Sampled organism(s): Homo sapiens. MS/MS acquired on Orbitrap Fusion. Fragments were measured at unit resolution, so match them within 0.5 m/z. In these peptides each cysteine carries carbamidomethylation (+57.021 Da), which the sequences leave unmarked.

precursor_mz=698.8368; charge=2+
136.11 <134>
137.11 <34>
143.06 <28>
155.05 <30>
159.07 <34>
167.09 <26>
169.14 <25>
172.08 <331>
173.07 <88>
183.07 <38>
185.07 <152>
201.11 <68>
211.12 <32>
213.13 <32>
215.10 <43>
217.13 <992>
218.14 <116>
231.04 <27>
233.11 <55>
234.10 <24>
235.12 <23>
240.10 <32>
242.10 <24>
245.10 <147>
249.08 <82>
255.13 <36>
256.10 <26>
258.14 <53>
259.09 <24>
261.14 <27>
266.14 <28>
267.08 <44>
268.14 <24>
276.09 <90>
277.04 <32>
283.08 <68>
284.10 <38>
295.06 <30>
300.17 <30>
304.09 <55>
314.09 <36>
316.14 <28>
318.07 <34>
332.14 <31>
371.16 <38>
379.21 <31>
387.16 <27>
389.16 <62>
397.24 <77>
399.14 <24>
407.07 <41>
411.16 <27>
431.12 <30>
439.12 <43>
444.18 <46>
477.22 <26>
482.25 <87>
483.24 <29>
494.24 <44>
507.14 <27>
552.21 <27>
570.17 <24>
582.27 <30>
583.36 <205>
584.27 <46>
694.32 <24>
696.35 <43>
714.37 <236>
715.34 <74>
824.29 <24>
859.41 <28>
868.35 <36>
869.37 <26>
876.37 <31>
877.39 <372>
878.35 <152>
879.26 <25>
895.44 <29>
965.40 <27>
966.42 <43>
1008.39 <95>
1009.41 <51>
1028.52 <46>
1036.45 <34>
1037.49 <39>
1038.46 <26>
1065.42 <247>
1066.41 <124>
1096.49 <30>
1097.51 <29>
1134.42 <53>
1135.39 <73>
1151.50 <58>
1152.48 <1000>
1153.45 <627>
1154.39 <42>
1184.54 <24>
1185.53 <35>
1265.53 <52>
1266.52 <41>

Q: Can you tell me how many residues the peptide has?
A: Residues: 12.

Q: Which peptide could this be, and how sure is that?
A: MISGMYMGELVR(+10.01), 99%

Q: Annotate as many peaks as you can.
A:
mz,ion
185.07,y1+
397.24,y3+
583.36,y5+
714.37,y6+
877.39,y7+
1008.39,y8+
1065.42,y9+
1152.48,y10+
1265.53,y11+
245.10,b2+
332.14,b3+
389.16,b4+
167.09,y1-H2O+
266.14,y2-H2O+
267.08,y2-NH3+
379.21,y3-H2O+
696.35,y6-H2O+
859.41,y7-H2O+
314.09,b3-H2O+
371.16,b4-H2O+
217.13,a2+
304.09,a3+
1184.54,a11+
136.11,Y immonium
584.27,y5+ 13C
715.34,y6+ 13C
878.35,y7+ 13C
1009.41,y8+ 13C
1066.41,y9+ 13C
1153.45,y10+ 13C
1266.52,y11+ 13C